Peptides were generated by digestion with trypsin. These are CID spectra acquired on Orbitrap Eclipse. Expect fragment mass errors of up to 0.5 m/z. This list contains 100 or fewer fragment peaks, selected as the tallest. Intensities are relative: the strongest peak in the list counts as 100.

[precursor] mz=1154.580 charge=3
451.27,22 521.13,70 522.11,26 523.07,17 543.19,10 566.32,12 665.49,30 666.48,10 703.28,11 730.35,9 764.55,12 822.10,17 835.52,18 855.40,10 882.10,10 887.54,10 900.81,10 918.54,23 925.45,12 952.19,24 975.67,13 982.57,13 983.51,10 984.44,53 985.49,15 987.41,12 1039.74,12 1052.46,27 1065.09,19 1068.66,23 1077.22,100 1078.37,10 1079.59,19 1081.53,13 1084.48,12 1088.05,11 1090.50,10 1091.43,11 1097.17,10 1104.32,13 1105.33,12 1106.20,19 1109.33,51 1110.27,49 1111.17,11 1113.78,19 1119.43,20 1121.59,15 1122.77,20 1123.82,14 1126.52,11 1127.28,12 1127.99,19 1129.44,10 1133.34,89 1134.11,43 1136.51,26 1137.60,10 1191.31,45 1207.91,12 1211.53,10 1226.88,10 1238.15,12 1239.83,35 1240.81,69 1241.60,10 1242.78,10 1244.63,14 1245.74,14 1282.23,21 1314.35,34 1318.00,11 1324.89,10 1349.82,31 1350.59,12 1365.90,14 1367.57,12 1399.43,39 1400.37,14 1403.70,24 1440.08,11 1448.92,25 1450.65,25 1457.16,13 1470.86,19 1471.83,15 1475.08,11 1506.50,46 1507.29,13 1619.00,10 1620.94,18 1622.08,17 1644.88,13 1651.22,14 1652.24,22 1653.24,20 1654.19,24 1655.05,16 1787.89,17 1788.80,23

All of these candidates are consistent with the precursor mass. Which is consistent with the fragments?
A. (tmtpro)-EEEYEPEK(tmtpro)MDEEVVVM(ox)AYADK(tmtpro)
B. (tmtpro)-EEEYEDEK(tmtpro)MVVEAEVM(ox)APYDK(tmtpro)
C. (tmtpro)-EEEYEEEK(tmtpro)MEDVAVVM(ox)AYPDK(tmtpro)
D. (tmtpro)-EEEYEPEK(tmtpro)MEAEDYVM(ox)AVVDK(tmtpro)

Choose D, (tmtpro)-EEEYEPEK(tmtpro)MEAEDYVM(ox)AVVDK(tmtpro).

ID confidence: 99%
Fragment annotation: 451.27 y1, 566.32 y2, 665.49 y3, 666.48 y3+i, 764.55 y4, 822.10 b8^2, 835.52 y5, 855.40 b4, 887.54 b9^2, 952.19 b10^2, 982.57 y6, 984.44 b5, 985.49 b5+i, 987.41 b11^2, 1081.53 y7 or b6, 1109.33 b13^2, 1126.52 y14^2, 1191.31 y15^2 or b14^2, 1239.83 y16^2, 1240.81 b15^2, 1244.63 y8, 1314.35 b16^2, 1349.82 b17^2, 1399.43 b18^2, 1448.92 b19^2, 1506.50 b20^2